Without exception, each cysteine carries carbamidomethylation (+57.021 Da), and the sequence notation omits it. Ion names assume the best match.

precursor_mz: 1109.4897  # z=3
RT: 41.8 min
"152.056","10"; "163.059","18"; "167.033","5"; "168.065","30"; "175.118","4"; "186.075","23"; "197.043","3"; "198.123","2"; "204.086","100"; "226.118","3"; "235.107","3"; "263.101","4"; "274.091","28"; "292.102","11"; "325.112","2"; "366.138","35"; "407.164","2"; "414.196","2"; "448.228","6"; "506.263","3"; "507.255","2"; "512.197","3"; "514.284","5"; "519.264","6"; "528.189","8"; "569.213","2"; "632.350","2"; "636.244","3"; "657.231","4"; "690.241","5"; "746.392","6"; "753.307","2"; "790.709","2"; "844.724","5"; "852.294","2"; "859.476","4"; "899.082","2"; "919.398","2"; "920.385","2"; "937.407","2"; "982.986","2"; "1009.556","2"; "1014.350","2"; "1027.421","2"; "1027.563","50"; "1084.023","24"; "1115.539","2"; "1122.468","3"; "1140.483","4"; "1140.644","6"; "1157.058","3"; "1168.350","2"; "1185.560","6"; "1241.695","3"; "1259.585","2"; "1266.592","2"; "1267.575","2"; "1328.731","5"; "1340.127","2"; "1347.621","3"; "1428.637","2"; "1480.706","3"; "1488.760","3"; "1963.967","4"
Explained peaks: 175.118 y1, 448.228 y3, 519.264 y4, 632.350 y5, 746.392 y6, 859.476 y7, 1027.563 y9, 514.284 y9 2+, 1140.644 y10, 1241.695 y11, 1328.731 y12, 1488.760 y13, 263.101 b2, 636.244 b5, 937.407 b8, 1009.556 y9-H2O, 919.398 b8-H2O, 920.385 b8-NH3, 235.107 a2, 168.065 oxonium HexNAc-2H2O, 186.075 oxonium HexNAc-H2O, 204.086 oxonium HexNAc, 366.138 oxonium HexHexNAc, 512.197 oxonium HexHexNAcFuc, 528.189 oxonium Hex2HexNAc, 790.709 Y2 3+, 844.724 Y3 3+, 1084.023 Y1 2+, 1157.058 Y1+Fuc 2+, 1185.560 Y2 2+, 1266.592 Y3 2+, 1347.621 Y4 2+, 1428.637 Y5 2+, 1963.967 Y0
Best hit: DFVNCSTLPALNLASWR carrying about 1362 Da of N-glycan of unsettled composition 90%
Observed mass: 3325.447 Da

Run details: Tissue samples come in paired C and N pieces from nine donors (G2–G10), possibly cancer and adjacent normal tissue. Plasma and RB samples were processed in triplicate with additional pretreatment variants (SMSC, RPR). Proteolysis: trypsin. Acquired with HCD fragmentation.